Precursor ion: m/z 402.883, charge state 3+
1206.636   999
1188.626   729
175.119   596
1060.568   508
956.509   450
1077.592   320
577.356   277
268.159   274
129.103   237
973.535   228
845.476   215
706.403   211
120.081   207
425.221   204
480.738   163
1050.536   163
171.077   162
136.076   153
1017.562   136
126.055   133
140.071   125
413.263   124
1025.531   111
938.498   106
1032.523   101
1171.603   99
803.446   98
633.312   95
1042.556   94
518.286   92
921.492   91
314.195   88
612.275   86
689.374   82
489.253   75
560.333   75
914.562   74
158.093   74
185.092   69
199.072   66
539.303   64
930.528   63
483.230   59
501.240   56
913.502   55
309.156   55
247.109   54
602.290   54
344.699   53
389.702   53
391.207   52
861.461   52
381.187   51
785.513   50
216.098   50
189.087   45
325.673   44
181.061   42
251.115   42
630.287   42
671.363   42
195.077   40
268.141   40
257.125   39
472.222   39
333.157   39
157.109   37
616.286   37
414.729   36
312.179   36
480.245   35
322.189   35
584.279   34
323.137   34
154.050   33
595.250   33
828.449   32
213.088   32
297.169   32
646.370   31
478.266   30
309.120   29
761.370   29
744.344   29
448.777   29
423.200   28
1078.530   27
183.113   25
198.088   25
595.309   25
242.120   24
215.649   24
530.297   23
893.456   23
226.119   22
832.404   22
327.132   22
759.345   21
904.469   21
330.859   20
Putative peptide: ESQREFVRR [very high]
Modified residues: none
Chemical formula: C50H83N19O16
Theoretical neutral mass: 1205.6265 Da
Explained intensity: 46%
Bonds covered: 6 of 8
Neutral mass: 1205.627 Da
Order not fixed by the main ion series: Q3-R4, V7-R8
Peak labels: 175.119 (y1 +R), 215.649 (y3^2+ +VR), 577.356 (y4 +F), 706.403 (y5 +E), 330.859 (y7^3+ +QR), 1077.592 (y8 +S), 539.303 (y8^2+), 501.240 (b4), 630.287 (b5 +E), 1032.523 (b8 +FVR), 157.109 (y1-H2O), 158.093 (y1-NH3), 314.195 (y2-NH3), 413.263 (y3-NH3), 560.333 (y4-NH3), 689.374 (y5-NH3), 344.699 (y5-H2O^2+), 845.476 (y6-NH3), 973.535 (y7-NH3), 1060.568 (y8-NH3), 530.297 (y8-H2O^2+), 199.072 (b2-H2O), 327.132 (b3-H2O), 483.230 (b4-H2O), 242.120 (b4-H2O^2+), 612.275 (b5-H2O), 759.345 (b6-H2O), 189.087 (a2), 602.290 (a5), 1206.636 (precursor), 120.081 (immonium F)

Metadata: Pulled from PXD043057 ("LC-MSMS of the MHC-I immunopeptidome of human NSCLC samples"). The material is from Homo sapiens. Sample conditions: material: lung tumor tissue; clinical group: non-small cell lung carcinoma; extract: MHC class I immunoprecipitation (W6/32), eluted peptides. Digestion enzyme: none used. Recorded on orbitrap.